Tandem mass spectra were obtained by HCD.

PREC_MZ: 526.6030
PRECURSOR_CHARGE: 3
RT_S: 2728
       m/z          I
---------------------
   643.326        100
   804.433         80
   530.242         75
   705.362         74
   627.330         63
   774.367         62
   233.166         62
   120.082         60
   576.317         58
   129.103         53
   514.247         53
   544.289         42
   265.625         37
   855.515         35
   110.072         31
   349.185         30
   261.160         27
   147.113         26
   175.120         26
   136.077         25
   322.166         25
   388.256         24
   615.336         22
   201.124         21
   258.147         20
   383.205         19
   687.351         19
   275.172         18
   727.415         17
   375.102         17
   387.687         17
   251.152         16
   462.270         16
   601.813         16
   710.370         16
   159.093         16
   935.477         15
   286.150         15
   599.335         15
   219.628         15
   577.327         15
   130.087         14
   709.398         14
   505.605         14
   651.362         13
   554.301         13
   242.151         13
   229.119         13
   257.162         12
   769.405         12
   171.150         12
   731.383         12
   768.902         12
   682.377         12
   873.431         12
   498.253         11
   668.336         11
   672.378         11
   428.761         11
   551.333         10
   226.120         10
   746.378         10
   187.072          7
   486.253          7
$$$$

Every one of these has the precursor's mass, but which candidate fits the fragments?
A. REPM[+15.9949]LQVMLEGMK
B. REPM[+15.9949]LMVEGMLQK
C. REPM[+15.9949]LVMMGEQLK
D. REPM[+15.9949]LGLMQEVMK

Pick B, REPM[+15.9949]LMVEGMLQK. How many b and y ions does each candidate match? 8 for A, 16 for B, 11 for C and 8 for D.

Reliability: very strong
Fragment assignments: b5 = 643.326; y7 = 804.433; b4 = 530.242; y6 = 705.362; b6 = 774.367; y5 = 576.317; y1-H2O = 129.103; b4++ = 265.625; y1 = 147.113; b5++ = 322.166; y3 = 388.256; int VE-CO = 201.124; y2-NH3 = 258.147; b3 = 383.205; y6-H2O = 687.351; y2 = 275.172; b6++ = 387.687; b6-CH4SO = 710.370; y8 = 935.477; b2 = 286.150; y1-NH3 = 130.087; int LQ = 242.151; int VE = 229.119; y2-H2O = 257.162; b7 = 873.431; int EG = 187.072